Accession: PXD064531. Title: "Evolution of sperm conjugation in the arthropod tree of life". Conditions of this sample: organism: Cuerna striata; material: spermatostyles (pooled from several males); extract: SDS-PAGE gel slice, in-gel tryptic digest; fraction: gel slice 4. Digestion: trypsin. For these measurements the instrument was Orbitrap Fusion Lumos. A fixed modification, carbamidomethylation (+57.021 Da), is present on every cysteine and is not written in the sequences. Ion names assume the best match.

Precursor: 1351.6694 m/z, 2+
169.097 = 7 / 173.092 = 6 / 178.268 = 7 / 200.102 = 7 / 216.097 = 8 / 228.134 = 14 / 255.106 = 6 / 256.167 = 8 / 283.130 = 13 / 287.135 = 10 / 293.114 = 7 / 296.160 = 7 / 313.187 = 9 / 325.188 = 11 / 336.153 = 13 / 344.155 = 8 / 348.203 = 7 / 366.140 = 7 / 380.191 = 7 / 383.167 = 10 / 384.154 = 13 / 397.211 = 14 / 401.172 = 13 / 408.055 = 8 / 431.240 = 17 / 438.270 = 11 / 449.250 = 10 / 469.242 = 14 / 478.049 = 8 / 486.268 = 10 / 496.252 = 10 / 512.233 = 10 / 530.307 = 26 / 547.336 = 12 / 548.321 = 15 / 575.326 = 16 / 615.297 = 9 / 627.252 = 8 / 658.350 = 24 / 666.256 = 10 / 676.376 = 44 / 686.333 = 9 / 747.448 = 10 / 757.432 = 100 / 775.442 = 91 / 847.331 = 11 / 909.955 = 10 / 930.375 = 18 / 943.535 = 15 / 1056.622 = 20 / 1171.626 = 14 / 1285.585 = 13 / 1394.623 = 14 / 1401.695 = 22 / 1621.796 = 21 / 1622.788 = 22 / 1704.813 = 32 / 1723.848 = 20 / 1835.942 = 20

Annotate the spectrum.
internal-PA 169.097
internal-AT 173.092
internal-QA 200.102
internal-SQ 216.097
b2+ 228.134
internal-AIA 256.167
y2+ 283.130
internal-SQA 287.135
internal-QAI 313.187
b3+ 325.188
y3-H2O+ 336.153
internal-GSQA 344.155
internal-PLH 348.203
internal-PAID 397.211
b4+ 438.270
internal-PLHT 449.250
internal-PAIDD 512.233
a5+ 547.336
internal-PLHTV 548.321
b5+ 575.326
b6+ 676.376
a7+ 747.448
b7-H2O+ 757.432
b7+ 775.442
b17-NH3++ 909.955
b9+ 943.535
b10+ 1056.622
b11+ 1171.626
b13+ 1401.695
b15+ 1621.796
b15+ isotope 1622.788
b16-H2O+ 1704.813
b17+ 1835.942

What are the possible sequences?
INPLHTVPAIDDDGYTLGGSQAIATY (confidence 99%)

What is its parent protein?
Uncharacterized protein (g.39059, A0A1B6EJ08, Cuerna arida), residues 87 to 112; the same sequence is also encoded elsewhere (other genes: 1).